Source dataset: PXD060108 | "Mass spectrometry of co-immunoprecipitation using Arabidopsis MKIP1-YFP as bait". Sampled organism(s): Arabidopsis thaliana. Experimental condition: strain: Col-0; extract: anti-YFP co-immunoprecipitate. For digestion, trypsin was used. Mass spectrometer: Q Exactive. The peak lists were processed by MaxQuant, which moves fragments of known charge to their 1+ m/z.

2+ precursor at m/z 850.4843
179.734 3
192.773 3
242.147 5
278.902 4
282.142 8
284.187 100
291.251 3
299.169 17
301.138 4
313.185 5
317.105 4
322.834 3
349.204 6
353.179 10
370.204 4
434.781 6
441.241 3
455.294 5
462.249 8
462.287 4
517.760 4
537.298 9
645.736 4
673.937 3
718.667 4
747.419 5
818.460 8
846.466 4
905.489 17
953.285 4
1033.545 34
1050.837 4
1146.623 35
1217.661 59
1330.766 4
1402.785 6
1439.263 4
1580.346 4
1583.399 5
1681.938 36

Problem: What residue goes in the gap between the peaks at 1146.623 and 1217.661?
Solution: Gap 71.038: alanine (A), residue mass 71.037.

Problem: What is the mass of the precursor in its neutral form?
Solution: Taking the proton mass 1.00728 off the m/z and then multiplying by 2 gives 1698.954 Da.

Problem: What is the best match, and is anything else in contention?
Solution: QGIALALQSAADVLTTK
Confidence in the match: 99%
Lower-ranked matches: nothing close

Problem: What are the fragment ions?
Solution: 242.15 LQ internal, 282.14 b3-NH3, 299.17 b3, 313.19 ALQ internal, 349.20 y3, 353.18 b4-NH3, 370.20 b4, 462.29 y4, 537.30 b6-NH3, 747.42 y7, 818.46 y8, 905.49 y9, 1033.55 y10, 1146.62 y11, 1217.66 y12, 1330.77 y13

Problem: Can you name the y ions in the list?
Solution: y3, y4, y7, y8, y9, y10, y11, y12 and y13.

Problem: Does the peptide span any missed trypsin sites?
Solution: Missed cleavages: none.